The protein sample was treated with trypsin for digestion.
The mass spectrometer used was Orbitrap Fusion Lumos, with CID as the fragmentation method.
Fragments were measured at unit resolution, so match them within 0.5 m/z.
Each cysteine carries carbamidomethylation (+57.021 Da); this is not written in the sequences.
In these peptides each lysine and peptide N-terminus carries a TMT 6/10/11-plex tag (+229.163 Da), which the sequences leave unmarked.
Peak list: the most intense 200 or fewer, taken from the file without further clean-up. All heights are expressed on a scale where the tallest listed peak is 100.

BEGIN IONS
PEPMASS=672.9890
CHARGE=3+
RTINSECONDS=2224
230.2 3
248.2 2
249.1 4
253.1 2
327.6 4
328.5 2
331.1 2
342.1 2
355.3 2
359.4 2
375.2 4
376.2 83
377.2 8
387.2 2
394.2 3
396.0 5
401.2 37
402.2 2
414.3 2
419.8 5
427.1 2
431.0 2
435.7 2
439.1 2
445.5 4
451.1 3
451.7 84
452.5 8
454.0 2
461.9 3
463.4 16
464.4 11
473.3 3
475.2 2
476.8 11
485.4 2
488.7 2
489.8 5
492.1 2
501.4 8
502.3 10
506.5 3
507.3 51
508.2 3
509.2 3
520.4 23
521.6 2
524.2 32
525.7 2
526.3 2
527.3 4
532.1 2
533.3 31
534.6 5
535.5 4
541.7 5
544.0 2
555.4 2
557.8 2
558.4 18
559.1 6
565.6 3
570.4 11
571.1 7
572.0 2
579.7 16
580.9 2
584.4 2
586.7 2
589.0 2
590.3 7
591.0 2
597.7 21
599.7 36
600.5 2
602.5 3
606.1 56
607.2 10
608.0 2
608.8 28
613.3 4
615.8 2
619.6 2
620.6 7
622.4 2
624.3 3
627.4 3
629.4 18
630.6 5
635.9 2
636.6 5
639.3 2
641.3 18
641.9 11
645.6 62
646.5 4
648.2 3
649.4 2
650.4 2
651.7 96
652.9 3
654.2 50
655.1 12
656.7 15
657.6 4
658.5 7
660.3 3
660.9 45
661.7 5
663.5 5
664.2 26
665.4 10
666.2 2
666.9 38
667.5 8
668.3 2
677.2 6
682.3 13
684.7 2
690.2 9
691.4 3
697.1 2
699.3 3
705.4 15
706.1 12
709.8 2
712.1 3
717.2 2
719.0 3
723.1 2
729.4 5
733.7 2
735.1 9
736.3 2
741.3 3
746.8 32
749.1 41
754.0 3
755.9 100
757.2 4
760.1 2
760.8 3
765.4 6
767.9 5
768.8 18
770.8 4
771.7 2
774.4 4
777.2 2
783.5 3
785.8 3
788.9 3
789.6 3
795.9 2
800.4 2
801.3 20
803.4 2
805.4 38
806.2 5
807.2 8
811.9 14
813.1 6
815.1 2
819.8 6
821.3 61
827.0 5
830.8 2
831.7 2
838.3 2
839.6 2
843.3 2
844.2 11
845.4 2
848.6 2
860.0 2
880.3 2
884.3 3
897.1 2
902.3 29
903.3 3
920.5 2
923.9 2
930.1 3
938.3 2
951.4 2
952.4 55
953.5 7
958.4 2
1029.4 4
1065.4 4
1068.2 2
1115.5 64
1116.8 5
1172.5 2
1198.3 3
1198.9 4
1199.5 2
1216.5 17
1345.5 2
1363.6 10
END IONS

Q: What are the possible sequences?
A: AYPEDFYTM(ox)M(ox)MK 0.99

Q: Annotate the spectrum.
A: 376.2 y1, 377.2 y1 iso1, 401.2 y4(2+), 451.7 y5(2+), 476.8 b6(2+), 507.3 y2, 508.2 y2 iso1, 533.3 y6(2+) or a3, 558.4 b7(2+), 599.7 b8-H2O(2+), 608.8 b8(2+), 654.2 y3, 655.1 y3 iso1, 664.2 y8(2+), 666.9 precursor-H2O(3+), 682.3 b9(2+), 690.2 b4, 746.8 b10-H2O(2+), 755.9 b10(2+), 801.3 y4, 805.4 b5, 806.2 b5 iso1, 821.3 b11(2+), 902.3 y5, 903.3 y5 iso1, 952.4 b6, 953.5 b6 iso1, 1065.4 y6, 1115.5 b7, 1216.5 b8, 1363.6 b9

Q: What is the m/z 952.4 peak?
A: The ion b6 gives the peak at m/z 952.4; it corresponds to the first 6 residues (AYPEDF), charge 1+.

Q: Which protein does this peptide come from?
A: Peroxisomal sarcosine oxidase (Pipox, Q9D826), residues 58 to 69.

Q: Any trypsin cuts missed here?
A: Zero.